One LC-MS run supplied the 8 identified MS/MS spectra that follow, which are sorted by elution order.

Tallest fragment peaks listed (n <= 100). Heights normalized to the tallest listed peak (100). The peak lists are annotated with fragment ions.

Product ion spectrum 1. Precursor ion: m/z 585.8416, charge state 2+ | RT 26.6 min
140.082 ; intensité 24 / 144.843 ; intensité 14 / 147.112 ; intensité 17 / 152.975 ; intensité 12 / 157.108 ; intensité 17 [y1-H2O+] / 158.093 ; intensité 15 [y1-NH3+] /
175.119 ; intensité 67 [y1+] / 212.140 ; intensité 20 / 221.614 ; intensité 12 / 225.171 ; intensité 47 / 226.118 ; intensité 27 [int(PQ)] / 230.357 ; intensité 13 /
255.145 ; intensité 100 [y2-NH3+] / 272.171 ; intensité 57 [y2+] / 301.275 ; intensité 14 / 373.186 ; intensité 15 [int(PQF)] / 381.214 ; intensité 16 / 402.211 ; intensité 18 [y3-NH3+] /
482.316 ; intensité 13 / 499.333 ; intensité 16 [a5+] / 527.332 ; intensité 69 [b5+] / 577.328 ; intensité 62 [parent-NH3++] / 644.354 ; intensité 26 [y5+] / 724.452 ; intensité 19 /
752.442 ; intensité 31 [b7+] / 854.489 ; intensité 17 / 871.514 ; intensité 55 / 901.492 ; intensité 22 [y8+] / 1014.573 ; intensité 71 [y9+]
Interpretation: RLGTVPQFPR (prob. 99%)
Monoisotopic mass: 1169.6669 Da | Precursor error: +1.5 ppm

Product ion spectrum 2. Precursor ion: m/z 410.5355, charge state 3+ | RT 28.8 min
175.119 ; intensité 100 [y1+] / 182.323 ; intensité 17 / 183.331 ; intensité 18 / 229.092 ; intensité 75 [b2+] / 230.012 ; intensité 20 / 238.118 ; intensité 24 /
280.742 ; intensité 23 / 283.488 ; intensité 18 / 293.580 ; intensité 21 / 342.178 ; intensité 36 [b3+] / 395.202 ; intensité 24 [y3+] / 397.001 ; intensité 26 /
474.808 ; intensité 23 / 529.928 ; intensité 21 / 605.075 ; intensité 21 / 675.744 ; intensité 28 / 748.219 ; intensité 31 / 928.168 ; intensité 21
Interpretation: NNLFTSSAGYR (prob. 90%)
Monoisotopic mass: 1228.5836 Da | Precursor error: +0.8 ppm

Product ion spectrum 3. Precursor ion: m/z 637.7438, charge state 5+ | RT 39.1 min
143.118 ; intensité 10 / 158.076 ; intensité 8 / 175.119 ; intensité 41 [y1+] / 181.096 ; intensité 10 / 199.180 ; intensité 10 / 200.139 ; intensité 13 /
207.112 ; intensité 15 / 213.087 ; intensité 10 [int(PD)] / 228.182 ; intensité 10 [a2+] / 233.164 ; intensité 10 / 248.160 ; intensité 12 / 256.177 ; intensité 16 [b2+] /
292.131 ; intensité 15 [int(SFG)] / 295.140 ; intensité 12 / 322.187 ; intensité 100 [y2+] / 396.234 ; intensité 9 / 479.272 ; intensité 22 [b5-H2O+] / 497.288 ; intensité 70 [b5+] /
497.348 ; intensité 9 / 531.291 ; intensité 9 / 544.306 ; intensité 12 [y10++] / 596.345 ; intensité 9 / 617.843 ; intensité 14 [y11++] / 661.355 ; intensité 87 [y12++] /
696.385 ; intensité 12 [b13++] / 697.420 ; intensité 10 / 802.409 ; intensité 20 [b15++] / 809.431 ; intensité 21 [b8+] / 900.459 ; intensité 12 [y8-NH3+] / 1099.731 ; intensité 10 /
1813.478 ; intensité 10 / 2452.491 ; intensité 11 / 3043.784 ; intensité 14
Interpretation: RVPGSPTNLANRQPDFISFGLVGGRPEFR (prob. 90%)
Monoisotopic mass: 3183.6690 Da | Precursor error: +4.3 ppm

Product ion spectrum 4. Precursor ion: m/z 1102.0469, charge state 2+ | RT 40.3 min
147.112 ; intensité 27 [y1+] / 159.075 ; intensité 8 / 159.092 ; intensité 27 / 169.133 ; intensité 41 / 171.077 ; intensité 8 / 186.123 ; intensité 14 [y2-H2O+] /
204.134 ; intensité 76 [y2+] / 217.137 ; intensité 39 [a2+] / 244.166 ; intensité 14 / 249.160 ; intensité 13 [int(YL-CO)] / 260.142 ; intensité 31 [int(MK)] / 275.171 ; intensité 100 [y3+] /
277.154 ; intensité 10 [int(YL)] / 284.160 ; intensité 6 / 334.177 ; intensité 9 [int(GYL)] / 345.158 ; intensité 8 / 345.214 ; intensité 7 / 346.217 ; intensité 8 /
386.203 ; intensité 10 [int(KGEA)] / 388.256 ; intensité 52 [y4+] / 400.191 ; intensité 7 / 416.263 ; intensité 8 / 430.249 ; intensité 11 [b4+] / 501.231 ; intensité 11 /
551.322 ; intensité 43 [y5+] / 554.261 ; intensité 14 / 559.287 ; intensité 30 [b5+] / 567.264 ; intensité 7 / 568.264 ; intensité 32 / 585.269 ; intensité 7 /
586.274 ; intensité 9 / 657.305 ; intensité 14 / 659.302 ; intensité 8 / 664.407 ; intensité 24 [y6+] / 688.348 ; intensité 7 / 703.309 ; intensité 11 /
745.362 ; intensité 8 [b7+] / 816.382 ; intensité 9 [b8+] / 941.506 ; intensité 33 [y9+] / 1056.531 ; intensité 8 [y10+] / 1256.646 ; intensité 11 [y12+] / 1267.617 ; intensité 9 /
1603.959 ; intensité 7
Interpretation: IMKGEADAMSLDGGYLYIAGK (prob. 99%)
Monoisotopic mass: 2202.0701 Da | Precursor error: +4.2 ppm

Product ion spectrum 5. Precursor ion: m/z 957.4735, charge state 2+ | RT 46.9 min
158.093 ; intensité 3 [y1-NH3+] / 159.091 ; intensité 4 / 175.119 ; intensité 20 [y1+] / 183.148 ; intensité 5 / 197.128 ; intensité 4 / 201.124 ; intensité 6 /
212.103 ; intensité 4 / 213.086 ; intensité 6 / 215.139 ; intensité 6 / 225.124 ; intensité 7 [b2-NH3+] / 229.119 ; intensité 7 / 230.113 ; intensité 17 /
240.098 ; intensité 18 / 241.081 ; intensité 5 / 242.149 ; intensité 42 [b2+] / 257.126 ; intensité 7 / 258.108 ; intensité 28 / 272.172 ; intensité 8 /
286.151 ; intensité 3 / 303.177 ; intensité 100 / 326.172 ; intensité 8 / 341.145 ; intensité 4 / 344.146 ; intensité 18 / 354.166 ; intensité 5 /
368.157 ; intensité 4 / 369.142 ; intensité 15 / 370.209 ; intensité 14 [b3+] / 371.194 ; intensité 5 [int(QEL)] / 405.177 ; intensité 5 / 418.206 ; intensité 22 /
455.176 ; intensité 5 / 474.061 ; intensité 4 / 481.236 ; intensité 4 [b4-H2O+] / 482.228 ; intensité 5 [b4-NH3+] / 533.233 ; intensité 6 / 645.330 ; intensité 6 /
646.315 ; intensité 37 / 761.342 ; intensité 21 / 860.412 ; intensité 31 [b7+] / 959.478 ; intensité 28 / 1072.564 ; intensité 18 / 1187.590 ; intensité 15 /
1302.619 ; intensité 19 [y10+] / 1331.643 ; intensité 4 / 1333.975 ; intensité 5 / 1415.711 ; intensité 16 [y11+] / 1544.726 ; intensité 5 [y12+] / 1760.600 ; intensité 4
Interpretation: LQQELM[+15.9949]TLM[+15.9949]VYEDLR (prob. 90%)
Monoisotopic mass: 1912.9274 Da | Precursor error: +2.6 ppm

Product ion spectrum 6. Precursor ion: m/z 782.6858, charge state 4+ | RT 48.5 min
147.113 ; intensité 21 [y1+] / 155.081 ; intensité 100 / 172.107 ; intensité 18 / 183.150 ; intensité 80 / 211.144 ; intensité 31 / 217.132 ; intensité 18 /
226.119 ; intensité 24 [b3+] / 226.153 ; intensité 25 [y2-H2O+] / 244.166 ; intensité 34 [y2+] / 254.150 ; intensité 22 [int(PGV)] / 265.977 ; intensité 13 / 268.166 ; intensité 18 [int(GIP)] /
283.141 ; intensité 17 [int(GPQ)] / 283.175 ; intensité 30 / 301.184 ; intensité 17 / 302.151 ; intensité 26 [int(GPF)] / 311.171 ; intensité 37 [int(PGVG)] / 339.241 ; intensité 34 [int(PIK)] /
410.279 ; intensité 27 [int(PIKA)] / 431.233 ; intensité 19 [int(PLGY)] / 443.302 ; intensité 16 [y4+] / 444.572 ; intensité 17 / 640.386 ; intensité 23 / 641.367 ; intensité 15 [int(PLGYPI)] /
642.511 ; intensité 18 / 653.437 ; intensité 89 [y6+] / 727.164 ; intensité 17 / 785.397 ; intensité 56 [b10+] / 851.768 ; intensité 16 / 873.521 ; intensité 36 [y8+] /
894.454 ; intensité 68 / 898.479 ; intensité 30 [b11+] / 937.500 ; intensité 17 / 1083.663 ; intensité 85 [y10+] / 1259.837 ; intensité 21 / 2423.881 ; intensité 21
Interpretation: APGVGGAFAGIPGVGPFGGPQPGVPLGYPIKAPK (prob. 90%)
Monoisotopic mass: 3126.7019 Da | Precursor error: +3.9 ppm

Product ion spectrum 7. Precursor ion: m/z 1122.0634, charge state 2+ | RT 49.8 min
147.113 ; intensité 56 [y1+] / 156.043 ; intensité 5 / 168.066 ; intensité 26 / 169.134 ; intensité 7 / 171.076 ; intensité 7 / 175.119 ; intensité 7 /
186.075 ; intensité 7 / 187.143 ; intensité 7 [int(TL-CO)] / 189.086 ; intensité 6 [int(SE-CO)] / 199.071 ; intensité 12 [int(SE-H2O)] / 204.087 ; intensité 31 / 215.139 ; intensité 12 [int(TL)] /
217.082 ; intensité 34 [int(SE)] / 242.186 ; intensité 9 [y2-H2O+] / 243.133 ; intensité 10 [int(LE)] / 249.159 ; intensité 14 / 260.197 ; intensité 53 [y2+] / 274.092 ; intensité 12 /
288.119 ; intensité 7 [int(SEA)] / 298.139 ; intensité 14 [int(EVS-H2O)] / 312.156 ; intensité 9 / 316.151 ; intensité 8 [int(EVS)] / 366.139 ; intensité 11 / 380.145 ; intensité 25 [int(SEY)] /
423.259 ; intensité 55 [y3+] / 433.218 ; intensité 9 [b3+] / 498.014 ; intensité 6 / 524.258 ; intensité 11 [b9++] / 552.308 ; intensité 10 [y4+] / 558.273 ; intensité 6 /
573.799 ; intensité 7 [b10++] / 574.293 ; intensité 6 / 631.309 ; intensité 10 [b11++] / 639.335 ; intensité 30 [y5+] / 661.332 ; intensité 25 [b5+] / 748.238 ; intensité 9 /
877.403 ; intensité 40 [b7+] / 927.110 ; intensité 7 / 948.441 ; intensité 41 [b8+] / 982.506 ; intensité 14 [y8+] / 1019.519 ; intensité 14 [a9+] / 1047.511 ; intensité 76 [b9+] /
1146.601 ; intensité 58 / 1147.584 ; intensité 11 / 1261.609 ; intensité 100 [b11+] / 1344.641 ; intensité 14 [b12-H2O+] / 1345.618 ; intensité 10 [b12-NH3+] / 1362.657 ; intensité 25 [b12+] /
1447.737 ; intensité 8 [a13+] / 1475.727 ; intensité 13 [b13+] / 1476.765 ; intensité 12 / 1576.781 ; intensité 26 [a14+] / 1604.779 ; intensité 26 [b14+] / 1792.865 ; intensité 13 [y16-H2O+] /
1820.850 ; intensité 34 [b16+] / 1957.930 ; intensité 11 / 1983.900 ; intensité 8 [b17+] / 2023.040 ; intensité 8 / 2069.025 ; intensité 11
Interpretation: EFREVSEAVVDTLESEYLK (prob. 98%)
Monoisotopic mass: 2242.1005 Da | Precursor error: +5.2 ppm

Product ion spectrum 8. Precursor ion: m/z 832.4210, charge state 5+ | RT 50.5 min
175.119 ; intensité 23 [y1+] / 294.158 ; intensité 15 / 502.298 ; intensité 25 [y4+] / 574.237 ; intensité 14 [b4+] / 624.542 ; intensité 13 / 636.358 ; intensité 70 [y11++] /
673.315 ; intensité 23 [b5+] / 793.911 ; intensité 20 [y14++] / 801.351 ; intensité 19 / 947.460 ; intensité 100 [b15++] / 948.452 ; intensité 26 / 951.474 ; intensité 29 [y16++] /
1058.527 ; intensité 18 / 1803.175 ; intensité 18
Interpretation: RC[+57.0215]EQVQPGYFRPFLDHLIWEAEDTRGQVLDVVER (prob. 90%)
Monoisotopic mass: 4157.0541 Da | Precursor error: +3.5 ppm

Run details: The sample was taken from Homo sapiens. The study compares decellularized lung scaffolds from healthy donors and idiopathic pulmonary fibrosis (IPF) patients for biomechanics and matrisome composition. Healthy primary lung fibroblasts were repopulated onto both scaffold types in heavy SILAC medium and followed for up to 9 days, so newly made (heavy) proteins could be told apart from preexisting scaffold (light) proteins. The protease here was trypsin. The fragmentation method was HCD, and the measurements were made on Q Exactive.